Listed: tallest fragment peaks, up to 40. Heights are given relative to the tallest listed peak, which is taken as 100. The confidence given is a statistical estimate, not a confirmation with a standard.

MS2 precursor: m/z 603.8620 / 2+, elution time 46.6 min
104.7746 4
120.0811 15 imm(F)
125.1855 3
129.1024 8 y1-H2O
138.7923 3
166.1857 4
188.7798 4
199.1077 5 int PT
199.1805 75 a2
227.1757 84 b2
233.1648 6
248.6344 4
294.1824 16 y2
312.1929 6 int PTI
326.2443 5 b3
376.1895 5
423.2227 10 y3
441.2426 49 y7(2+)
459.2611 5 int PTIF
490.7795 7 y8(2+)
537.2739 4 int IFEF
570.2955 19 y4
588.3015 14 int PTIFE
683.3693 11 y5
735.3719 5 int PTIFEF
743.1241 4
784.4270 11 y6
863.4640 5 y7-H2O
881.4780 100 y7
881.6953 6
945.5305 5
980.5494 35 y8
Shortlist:
  LIVPTIFEFK - very strong
Mods: none | Mass error: +2.9 ppm | Matched intensity: 91% | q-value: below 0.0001 | From protein: Nitrogen-fixing NifU domain-containing protein (Celly_1898, F0RCM4) | Protein positions: 127-136

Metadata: Organisms in this study: Cellulophaga lytica and Pseudosulfitobacter pseudonitzschiae. Conditions of this sample: material: cells from agar colonies; medium: RMAR agar (1.2% agar). Cleaved with trypsin. Measured on Orbitrap Exploris 480 (HCD).